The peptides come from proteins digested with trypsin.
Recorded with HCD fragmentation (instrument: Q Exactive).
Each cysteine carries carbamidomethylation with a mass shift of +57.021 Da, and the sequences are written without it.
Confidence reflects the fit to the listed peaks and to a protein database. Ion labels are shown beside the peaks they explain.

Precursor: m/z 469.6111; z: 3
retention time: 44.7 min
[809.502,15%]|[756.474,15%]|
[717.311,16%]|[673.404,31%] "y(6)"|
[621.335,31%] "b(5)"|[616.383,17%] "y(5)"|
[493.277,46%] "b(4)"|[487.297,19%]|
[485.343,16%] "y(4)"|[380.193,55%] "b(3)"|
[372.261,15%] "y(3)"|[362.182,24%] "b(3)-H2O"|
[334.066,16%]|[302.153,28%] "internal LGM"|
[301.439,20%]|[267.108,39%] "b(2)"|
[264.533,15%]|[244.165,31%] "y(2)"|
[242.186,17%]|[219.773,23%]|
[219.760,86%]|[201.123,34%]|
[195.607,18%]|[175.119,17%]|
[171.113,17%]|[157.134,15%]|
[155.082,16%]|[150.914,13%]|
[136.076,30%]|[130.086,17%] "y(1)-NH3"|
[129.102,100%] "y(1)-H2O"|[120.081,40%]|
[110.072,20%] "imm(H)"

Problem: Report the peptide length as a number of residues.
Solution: 12 amino acid residues.

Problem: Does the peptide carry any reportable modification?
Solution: No, none to report.

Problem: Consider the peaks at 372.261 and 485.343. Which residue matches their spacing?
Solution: That is a gap of 113.082, so it matches leucine or isoleucine (L/I) (residue mass 113.084).

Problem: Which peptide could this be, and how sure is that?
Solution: HEILQLGMLKPK
Confidence in the match: 99%
Close rivals: -